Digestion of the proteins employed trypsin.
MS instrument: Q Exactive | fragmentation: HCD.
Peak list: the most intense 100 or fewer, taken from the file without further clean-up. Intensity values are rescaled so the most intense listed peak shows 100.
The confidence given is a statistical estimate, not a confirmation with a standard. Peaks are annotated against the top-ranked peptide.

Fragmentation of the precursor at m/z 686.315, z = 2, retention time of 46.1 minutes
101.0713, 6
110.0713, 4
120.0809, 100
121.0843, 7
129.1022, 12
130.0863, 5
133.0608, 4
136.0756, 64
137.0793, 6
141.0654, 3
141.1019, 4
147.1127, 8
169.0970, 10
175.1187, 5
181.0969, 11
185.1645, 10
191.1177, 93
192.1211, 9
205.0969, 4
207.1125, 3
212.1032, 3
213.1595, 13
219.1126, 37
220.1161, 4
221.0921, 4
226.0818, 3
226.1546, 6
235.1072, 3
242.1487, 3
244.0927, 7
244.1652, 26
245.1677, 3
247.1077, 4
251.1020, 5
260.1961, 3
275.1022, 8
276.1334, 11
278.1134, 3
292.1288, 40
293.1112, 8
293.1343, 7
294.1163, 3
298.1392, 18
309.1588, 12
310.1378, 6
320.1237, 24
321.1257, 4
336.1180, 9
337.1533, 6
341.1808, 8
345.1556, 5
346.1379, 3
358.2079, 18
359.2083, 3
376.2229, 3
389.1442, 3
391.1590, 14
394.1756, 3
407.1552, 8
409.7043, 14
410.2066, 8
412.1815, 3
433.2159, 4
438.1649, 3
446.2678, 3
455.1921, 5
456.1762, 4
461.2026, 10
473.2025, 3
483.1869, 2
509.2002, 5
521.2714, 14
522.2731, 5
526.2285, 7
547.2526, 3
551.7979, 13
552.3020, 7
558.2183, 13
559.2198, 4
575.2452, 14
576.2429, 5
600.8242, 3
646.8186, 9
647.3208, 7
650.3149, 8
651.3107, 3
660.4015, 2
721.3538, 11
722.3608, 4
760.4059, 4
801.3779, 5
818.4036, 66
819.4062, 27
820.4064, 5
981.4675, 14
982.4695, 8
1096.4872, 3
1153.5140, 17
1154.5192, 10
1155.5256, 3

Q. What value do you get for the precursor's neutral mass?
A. 1370.615 Da = 2 × (m/z − 1.00728).

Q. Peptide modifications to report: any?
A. Negative.

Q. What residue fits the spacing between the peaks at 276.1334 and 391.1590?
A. Gap: 115.0256 | Match: aspartate (D) | Residue mass: 115.0269

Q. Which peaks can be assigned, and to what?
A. 147.1127 (y1 +K), 244.1652 (y2 +P), 358.2079 (y3 +N), 521.2714 (y4 +Y), 650.3149 (y5 +E), 721.3538 (y6 +A), 818.4036 (y7 +P), 409.7043 (y7++), 981.4675 (y8 +Y), 1096.4872 (y9 +D), 1153.5140 (y10 +G), 219.1126 (b2 +AF), 276.1334 (b3 +G), 391.1590 (b4 +D), 129.1022 (y1-H2O), 130.0863 (y1-NH3), 226.1546 (y2-H2O), 341.1808 (y3-NH3), 801.3779 (y7-NH3), 191.1177 (a2), 141.1019 (int. PA-CO), 169.0970 (int. PA), 205.0969 (int. FG), 212.1032 (int. NP), 275.1022 (int. EY-H2O), 278.1134 (int. YN), 293.1112 (int. EY), 298.1392 (int. PAE), 320.1237 (int. FGD), 336.1180 (int. GDY), 389.1442 (int. EYN-H2O), 407.1552 (int. EYN), 461.2026 (int. YPAE), 483.1869 (int. FGDY), 575.2452 (int. PAEYN), 120.0809 (imm(F)), 136.0756 (imm(Y)), 121.0843 (imm(F) M+1), 137.0793 (imm(Y) M+1), 192.1211 (a2 M+1), 220.1161 (b2 M+1), 245.1677 (y2 M+1), 294.1163 (int. EY M+1), 321.1257 (int. FGD M+1), 359.2083 (y3 M+1), 410.2066 (y7++ M+1), 522.2731 (y4 M+1), 722.3608 (y6 M+1), 819.4062 (y7 M+1), 820.4064 (y7 M+2), 982.4695 (y8 M+1), 1154.5192 (y10 M+1), 1155.5256 (y10 M+2)

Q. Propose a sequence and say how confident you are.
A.
#1 AFGDYPAEYNPK (0.99)